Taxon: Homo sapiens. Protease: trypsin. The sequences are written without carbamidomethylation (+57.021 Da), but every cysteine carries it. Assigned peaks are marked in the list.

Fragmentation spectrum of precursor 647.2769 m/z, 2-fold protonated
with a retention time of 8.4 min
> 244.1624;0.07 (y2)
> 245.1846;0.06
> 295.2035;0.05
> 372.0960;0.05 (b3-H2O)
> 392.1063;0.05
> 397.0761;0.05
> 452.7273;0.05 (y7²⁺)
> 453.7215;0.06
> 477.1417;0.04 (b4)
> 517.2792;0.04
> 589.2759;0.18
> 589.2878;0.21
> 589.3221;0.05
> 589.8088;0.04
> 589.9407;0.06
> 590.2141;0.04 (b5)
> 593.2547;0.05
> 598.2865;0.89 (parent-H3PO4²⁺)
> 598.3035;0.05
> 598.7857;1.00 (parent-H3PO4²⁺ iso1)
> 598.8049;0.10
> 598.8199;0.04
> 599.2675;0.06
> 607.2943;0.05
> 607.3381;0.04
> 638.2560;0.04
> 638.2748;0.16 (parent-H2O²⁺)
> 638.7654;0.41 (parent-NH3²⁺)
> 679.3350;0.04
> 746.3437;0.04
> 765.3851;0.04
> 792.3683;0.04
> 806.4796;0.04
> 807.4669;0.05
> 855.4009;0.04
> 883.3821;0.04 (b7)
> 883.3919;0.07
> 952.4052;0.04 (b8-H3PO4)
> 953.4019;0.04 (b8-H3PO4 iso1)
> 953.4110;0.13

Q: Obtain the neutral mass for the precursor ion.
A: A neutral mass of 1292.539 Da follows from (m/z − 1.00728) × 2.

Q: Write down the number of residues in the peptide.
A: 10 amino acid residues.

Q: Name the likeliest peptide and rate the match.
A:
1. CNDSLRHS[+79.9663]PK: 95%

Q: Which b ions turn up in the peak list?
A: b4, b5 and b7.

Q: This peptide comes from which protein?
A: Structural maintenance of chromosomes flexible hinge domain-containing protein 1 (SMCHD1, A6NHR9), residues 1967 to 1976.

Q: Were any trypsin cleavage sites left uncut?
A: The enzyme failed to cut after R6, giving a count of 1.